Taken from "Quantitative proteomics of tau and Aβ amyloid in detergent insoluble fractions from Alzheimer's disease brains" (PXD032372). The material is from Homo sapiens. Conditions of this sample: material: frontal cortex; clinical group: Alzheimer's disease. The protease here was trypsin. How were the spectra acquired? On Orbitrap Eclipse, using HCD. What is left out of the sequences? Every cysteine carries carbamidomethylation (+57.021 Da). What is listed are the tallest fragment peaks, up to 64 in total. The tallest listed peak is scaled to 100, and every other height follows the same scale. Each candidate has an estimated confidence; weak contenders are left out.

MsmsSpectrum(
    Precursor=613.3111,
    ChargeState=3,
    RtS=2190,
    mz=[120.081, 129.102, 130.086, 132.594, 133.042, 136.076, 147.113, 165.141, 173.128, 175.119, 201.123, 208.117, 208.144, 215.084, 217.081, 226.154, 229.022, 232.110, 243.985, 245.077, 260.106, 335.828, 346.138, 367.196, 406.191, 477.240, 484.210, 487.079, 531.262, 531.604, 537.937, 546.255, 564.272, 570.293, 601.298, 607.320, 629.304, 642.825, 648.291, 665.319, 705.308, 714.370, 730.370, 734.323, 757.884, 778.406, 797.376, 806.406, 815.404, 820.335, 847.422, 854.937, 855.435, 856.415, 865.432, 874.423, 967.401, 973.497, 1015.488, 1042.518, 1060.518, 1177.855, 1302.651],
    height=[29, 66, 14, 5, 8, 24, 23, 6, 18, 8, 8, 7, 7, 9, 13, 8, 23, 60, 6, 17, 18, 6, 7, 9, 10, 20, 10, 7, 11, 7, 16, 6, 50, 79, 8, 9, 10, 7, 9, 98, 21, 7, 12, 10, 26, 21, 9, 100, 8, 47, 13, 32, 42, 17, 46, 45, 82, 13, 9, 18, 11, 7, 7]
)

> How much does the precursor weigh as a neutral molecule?
The expression (m/z − 1.00728) × 3 evaluates to 1836.911 Da.

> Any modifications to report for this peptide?
Modifications to report: none.

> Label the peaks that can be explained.
175.119 (y1), 477.240 (y4), 564.272 (y5), 665.319 (y6), 778.406 (y7), 865.432 (y8), 730.370 (b7), 874.423 (b9), 973.497 (b10), 1060.518 (b11), 546.255 (y5-H2O), 648.291 (y6-NH3), 847.422 (y8-H2O), 856.415 (b9-H2O), 1042.518 (b11-H2O)

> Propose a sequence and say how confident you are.
KSQISADSGVSLTSSSQR (near certain)

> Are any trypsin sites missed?
n = 1; after K1.

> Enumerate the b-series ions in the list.
b7, b9, b10 and b11.